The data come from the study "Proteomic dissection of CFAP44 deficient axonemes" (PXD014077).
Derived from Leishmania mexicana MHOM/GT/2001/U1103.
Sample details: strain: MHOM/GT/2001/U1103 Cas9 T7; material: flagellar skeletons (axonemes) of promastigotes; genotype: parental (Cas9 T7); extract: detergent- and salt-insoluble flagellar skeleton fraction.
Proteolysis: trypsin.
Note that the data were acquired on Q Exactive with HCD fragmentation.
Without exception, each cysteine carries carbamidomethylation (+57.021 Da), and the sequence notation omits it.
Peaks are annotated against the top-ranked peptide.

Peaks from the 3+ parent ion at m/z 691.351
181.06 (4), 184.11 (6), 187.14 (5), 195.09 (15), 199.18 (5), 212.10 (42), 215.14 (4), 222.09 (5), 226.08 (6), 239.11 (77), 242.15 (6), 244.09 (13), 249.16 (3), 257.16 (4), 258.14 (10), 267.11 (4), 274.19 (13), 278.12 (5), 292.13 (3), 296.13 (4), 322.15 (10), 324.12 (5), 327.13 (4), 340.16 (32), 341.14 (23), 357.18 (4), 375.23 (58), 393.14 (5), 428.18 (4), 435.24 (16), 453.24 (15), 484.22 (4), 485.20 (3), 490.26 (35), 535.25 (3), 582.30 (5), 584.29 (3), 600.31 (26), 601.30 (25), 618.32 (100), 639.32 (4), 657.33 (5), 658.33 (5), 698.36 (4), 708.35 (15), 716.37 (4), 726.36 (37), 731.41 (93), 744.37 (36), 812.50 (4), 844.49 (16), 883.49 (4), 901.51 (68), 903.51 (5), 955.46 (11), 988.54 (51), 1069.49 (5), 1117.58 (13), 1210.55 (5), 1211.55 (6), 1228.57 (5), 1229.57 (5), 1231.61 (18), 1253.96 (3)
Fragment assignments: y2+ at 274.19 | y3+ at 375.23 | y4+ at 490.26 | y5+ at 618.32 | y6+ at 731.41 | y7+ at 844.49 | y8+ at 901.51 | y9+ at 988.54 | y10+ at 1117.58 | y11+ at 1231.61 | b2+ at 239.11 | b3+ at 340.16 | b4+ at 453.24 | b5+ at 600.31 | b6+ at 657.33 | b7+ at 744.37 | b9+ at 955.46 | b12+ at 1228.57 | y2-NH3+ at 257.16 | y5-NH3+ at 601.30 | y8-H2O+ at 883.49 | b3-H2O+ at 322.15 | b4-H2O+ at 435.24 | b5-H2O+ at 582.30 | b6-H2O+ at 639.32 | b7-H2O+ at 726.36 | b12-H2O+ at 1210.55 | a7+ at 716.37 | int PN-CO at 184.11 | int TL-CO at 187.14 | int PN at 212.10 | int TL at 215.14 | int NE-H2O at 226.08 | int IQ at 242.15 | int NE at 244.09 | int SGL at 258.14 | int FGS at 292.13 | int PNE at 341.14 | int IQD at 357.18 | int SPNE at 428.18 | b12-H2O+ M+1 at 1211.55 | b12+ M+1 at 1229.57
Top hit: THTLFGSPNESGLIQDTVR, 99%
Bonds covered: 16 of 18 | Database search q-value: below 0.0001 | From protein: MORN repeat-containing protein 3 (LMXM_31_0420, E9B2G3) | Residues: 105-123 | Neutral mass: 2071.031 Da | Residues the ladder does not order: T1-H2, V18-R19